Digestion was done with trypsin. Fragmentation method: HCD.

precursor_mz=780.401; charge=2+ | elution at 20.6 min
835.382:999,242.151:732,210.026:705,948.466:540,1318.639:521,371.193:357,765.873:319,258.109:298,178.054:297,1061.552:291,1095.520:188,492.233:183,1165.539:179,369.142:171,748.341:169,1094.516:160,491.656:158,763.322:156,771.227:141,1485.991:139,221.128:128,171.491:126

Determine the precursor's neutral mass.
Neutral mass: 1558.787 Da; formula: (m/z − 1.00728) × 2.

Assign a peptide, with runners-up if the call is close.
IQEQLISQQSEEK - very strong, 99%

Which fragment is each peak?
242.151 [b2], 258.109 [internal QE], 371.193 [b3], 492.233 [y4], 835.382 [y7], 948.466 [y8], 1061.552 [y9]

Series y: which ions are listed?
y4, y7, y8 and y9.

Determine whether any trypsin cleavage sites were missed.
Count: 0.

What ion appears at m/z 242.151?
The ion b2 accounts for m/z 242.151: the first 2 residues (IQ), charge 1+.

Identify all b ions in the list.
b2 and b3.